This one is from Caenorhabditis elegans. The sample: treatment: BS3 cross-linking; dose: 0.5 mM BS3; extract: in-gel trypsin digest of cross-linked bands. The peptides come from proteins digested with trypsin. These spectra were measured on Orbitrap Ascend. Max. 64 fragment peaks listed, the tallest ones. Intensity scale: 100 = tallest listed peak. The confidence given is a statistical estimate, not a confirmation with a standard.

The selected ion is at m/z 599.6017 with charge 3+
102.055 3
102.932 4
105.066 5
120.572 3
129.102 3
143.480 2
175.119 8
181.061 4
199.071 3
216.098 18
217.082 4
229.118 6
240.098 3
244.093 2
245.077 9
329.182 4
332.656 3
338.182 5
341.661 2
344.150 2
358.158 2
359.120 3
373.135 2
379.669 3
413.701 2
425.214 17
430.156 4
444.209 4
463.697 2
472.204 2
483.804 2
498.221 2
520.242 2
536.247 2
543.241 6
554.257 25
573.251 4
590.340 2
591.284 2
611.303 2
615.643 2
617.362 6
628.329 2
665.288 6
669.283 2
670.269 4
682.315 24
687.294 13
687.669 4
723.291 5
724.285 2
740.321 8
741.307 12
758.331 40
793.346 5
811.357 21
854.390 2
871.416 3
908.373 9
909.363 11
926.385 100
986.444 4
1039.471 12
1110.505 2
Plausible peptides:
- SQLDENAIDEQESYR, probability 0.99
Modifications: none | Elemental formula: C73H113N21O32 | Precursor mass error: -1.5 ppm | Matched intensity: 86% | Bonds covered: 13 of 14 | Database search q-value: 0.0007 | From protein: Condensin complex subunit dpy-26 (dpy-26, G5EGE9) | Species: Caenorhabditis elegans | Measured neutral mass: 1795.783 Da | Order not shown by the fragments: S1-Q2
Fragment assignments: {"175.119": "y1 +R", "338.182": "y2 +Y", "425.214": "y3 +S", "554.257": "y4 +E", "682.315": "y5 +Q", "341.661": "y5^2", "811.357": "y6 +E", "926.385": "y7 +D", "463.697": "y7^2", "1039.471": "y8 +I", "520.242": "y8^2", "1110.505": "y9 +A", "216.098": "b2 +SQ", "329.182": "b3 +L", "444.209": "b4 +D", "573.251": "b5 +E", "687.294": "b6 +N", "758.331": "b7 +A", "871.416": "b8 +I", "986.444": "b9 +D", "536.247": "y4-H2O", "665.288": "y5-NH3", "332.656": "y5-H2O^2", "793.346": "y6-H2O", "908.373": "y7-H2O", "909.363": "y7-NH3", "199.071": "b2-NH3", "669.283": "b6-H2O", "670.269": "b6-NH3", "740.321": "b7-H2O", "741.307": "b7-NH3", "854.390": "b8-NH3", "217.082": "internal ES", "229.118": "internal LD", "244.093": "internal EN", "245.077": "internal DE", "358.158": "internal LDE", "359.120": "internal DEN", "373.135": "internal DEQ", "430.156": "internal DENA", "472.204": "internal LDEN", "102.055": "E immonium"}